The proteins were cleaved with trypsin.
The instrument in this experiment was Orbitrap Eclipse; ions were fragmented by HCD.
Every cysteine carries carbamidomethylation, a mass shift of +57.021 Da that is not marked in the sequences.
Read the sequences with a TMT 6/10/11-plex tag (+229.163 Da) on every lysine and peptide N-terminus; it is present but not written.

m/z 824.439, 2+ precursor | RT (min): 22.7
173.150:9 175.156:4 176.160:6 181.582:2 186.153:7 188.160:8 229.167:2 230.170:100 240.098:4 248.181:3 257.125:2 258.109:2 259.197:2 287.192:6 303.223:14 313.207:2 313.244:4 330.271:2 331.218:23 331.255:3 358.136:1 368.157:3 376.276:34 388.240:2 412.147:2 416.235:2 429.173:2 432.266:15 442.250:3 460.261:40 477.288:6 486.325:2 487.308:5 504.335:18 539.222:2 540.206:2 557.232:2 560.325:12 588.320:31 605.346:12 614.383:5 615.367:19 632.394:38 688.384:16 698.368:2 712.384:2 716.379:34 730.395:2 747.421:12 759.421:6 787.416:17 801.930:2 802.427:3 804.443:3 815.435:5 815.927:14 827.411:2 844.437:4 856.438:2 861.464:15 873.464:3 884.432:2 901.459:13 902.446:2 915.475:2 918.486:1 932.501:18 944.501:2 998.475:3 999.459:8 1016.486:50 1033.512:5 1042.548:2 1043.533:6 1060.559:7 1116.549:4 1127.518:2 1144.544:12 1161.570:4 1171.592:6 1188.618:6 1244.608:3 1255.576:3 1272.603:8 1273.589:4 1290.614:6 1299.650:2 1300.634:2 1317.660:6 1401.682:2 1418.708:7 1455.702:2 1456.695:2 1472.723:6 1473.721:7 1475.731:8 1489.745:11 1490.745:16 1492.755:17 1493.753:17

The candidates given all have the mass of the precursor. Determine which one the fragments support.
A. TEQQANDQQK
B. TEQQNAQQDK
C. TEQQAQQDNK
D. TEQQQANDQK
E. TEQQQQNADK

A fits best.

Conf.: 0.99
Annotation: intact tag (230.170), int EQ-H2O (240.098), int QQ (257.125), int EQ (258.109), a1 (303.223), b1 (331.218), int NDQ (358.136), y1 (376.276), int QAND (429.173), a2 (432.266), b2-H2O (442.250), b2 (460.261), y2-H2O (486.325), y2-NH3 (487.308), y2 (504.335), a3 (560.325), b3 (588.320), y3-H2O (614.383), y3-NH3 (615.367), y3 (632.394), a4 (688.384), b4-H2O (698.368), b4 (716.379), y4-NH3 (730.395), y4 (747.421), a5 (759.421), b5 (787.416), p-H2O^2+ (815.435), p-NH3^2+ (815.927), y5-NH3 (844.437), y5 (861.464), a6 (873.464), b6-NH3 (884.432), b6 (901.459), y6-NH3 (915.475), y6 (932.501), b7-H2O (998.475), b7-NH3 (999.459), b7 (1016.486), y7-H2O (1042.548), y7-NH3 (1043.533), y7 (1060.559), a8 (1116.549), b8-NH3 (1127.518), b8 (1144.544), y8-NH3 (1171.592), y8 (1188.618), a9 (1244.608), b9-NH3 (1255.576), b9 (1272.603), y9-H2O (1299.650), y9-NH3 (1300.634), y9 (1317.660)